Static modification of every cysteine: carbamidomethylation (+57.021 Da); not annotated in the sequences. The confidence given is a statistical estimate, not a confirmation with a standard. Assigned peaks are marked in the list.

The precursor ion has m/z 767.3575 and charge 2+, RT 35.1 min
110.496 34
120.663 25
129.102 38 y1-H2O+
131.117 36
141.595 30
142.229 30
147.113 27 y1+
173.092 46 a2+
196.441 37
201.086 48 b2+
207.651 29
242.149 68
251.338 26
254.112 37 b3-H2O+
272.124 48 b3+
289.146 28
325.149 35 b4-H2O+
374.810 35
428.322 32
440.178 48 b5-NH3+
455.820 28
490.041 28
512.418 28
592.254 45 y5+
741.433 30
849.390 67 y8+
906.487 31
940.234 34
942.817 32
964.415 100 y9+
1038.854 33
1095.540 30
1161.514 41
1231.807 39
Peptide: EAAANLDSGISDNEK, probability 90%
PTMs: none
Share of listed intensity explained: 41%
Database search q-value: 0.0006
Precursor neutral mass: 1532.700 Da
Residues the ladder does not order: E1-A2, A4-L6, S8-I10, S11-E14

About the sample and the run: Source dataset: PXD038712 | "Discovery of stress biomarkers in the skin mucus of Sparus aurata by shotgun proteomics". Sample organism: Sparus aurata. Recorded for this sample: material: skin mucus; treatment: hypoxia. Proteins were subjected to digestion with trypsin. The mass spectrometer used for acquisition was Q Exactive.